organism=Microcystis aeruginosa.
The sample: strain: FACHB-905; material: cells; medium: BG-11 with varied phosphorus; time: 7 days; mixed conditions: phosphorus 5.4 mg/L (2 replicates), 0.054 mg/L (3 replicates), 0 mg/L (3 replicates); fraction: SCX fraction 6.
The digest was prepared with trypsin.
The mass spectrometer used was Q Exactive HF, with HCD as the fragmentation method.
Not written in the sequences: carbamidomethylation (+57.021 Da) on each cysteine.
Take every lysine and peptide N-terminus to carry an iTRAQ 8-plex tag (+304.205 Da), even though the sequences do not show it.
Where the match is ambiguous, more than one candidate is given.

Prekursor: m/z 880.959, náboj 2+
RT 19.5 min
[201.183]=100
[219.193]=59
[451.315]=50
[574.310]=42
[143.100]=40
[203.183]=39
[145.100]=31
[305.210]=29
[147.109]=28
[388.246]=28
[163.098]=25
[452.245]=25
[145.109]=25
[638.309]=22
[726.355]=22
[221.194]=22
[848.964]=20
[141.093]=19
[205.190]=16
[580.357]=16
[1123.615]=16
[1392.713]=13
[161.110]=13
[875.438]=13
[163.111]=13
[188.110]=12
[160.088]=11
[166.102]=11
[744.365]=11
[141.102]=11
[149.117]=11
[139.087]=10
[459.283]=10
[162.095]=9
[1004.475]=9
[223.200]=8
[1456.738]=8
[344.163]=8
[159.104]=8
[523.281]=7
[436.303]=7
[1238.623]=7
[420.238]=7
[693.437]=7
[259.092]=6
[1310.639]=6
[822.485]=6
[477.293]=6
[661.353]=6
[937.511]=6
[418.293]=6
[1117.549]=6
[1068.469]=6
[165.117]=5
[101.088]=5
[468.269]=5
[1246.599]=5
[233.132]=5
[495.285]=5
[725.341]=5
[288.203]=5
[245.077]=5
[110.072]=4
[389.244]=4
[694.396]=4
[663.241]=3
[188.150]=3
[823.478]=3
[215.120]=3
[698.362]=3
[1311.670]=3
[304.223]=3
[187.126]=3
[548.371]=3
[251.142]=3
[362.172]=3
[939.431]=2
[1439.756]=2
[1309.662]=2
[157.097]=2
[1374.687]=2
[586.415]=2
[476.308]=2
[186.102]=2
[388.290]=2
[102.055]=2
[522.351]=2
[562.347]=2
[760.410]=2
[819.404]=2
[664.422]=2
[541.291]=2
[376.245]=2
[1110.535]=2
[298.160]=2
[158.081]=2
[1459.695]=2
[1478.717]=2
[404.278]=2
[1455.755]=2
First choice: M[Oxidation]AN[Deamidated]SVDEIEK, almost certain
Modified residues: oxidation on M1 and deamidation on N3; Elemental formula: C60[13C]14H125N17[15N]2O27S; Theoretical neutral mass: 1759.9123 Da; Cleavages seen: 9 of 9; From protein: oligopeptidase A (MAE_12310, B0JT09); Protein positions: 291-300; Organism: Microcystis aeruginosa
Fragment ions: 451.315 [y_1], 580.357 [y_2], 693.437 [y_3], 822.485 [y_4], 937.511 [y_5], 1123.615 [y_7], 1238.623 [y_8], 1309.662 [y_9], 452.245 [b_1], 523.281 [b_2], 638.309 [b_3], 725.341 [b_4], 939.431 [b_6], 1068.469 [b_7], 562.347 [y_2-H2O], 459.283 [b_2-CH4SO], 574.310 [b_3-CH4SO], 760.410 [b_5-CH4SO], 875.438 [b_6-CH4SO], 1004.475 [b_7-CH4SO], 1246.599 [b_9-CH4SO], 495.285 [a_2], 848.964 [precursor-CH4SO 2+], 102.055 [imm(E)], 305.210 [cleaved tag]